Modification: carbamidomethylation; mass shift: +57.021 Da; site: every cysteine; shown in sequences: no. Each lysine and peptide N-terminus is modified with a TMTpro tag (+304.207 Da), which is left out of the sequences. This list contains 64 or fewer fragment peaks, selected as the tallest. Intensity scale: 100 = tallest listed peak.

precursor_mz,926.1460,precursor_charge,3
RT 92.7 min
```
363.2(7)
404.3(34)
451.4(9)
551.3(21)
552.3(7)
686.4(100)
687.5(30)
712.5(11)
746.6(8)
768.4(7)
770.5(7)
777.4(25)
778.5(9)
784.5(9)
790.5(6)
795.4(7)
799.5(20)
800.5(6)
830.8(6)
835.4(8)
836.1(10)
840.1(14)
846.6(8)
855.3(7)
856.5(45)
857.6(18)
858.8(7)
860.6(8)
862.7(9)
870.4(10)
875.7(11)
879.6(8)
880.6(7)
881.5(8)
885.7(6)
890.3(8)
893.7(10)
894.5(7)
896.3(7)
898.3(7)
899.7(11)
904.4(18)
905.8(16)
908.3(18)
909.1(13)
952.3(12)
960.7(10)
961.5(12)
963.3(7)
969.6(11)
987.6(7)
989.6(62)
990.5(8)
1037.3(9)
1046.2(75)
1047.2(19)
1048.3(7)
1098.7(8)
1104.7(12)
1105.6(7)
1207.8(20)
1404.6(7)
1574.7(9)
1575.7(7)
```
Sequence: VFPEPTESGDEGEELGLPLLSTR
Match confidence: near certain, 99%
Mods: only the fixed ones; Formula: C116[13C]7H195N27[15N]2O43; Calculated monoisotopic mass: 2775.4139 Da; Precursor error: +0.8 ppm; Bonds covered: 9 of 22; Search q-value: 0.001; Source protein: Telomerase Cajal body protein 1 (WRAP53, Q9BUR4); Position in protein: 484-506; Residues the ladder does not order: P3-E4, P5-E13, P18-L20, S21-R23
Marked peaks:
mz,ion
686.4,y6
1046.2,b17²⁺
989.6,b16²⁺
856.5,y8
404.3,b1
687.5,y6 13C
777.4,b4
551.3,b2
799.5,y7
1207.8,b20²⁺
904.4,b14²⁺
857.6,y8 13C
840.1,b13²⁺
952.3,y18²⁺ or b15-H2O²⁺
1104.7,b7 or y21-H2O²⁺
969.6,y9
784.5,y15-H2O²⁺
778.5,b4 13C
1098.7,y10
552.3,b2 13C
363.2,y3
800.5,y7 13C
830.8,b13-H2O²⁺

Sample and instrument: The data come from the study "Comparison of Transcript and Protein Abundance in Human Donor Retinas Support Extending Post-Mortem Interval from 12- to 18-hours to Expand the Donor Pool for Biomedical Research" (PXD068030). Sample source (organism): Homo sapiens. Conditions of this sample: material: retina (macular punch inferior to fovea); mixed in multiplex: post-mortem interval 12 h and 18 h, 7 donors; fraction: high pH fraction 23% acetonitrile. Digest: trypsin. Peptides were fragmented with CID and the spectra were recorded on Orbitrap Eclipse. Expect fragment mass errors of up to 0.5 m/z.